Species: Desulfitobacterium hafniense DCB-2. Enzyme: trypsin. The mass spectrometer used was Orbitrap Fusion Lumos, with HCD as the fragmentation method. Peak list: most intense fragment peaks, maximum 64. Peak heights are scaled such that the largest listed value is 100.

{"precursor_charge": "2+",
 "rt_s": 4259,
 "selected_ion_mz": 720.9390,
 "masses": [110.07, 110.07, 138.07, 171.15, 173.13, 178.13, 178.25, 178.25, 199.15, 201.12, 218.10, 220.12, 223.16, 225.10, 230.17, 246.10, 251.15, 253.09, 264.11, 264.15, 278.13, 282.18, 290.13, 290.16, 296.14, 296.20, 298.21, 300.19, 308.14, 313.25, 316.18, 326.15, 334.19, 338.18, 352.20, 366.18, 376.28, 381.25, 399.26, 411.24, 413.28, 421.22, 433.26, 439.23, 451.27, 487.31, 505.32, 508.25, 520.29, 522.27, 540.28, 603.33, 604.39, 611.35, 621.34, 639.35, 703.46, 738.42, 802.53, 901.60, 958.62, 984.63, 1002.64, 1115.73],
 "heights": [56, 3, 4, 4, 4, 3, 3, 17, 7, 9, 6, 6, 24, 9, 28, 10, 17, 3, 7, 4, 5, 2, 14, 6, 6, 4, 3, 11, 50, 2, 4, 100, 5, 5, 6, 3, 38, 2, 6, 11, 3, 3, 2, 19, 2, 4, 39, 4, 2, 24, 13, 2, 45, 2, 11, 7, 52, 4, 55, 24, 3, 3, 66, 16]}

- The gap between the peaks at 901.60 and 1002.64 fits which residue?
  The gap comes to 101.04. The residue that fits is threonine (T), residue mass 101.05.

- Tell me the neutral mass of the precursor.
  Result 1439.863 Da; calc: (m/z − 1.00728) × 2.

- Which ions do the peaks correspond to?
  376.28 y1; 505.32 y2; 604.39 y3; 703.46 y4; 802.53 y5; 901.60 y6; 1002.64 y7; 1115.73 y8; 326.15 b3; 439.23 b4; 540.28 b5; 639.35 b6; 738.42 b7; 487.31 y2-H2O; 984.63 y7-H2O; 308.14 b3-H2O; 421.22 b4-H2O; 522.27 b5-H2O; 621.34 b6-H2O; 411.24 a4; 611.35 a6; 171.15 internal VV-CO; 173.13 internal TV-CO; 199.15 internal VV; 201.12 internal TV; 223.16 internal HI-CO; 225.10 internal SH; 251.15 internal HI; 282.18 internal TVV-H2O; 298.21 internal VVV; 300.19 internal TVV; 334.19 internal HIT-H2O; 338.18 internal SHI; 352.20 internal HIT; 399.26 internal TVVV; 413.28 internal ITVV; 451.27 internal HITV; 110.07 immonium H; 230.17 whole tag

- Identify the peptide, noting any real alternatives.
  TSHITVVVVEK[+229.1629] - firm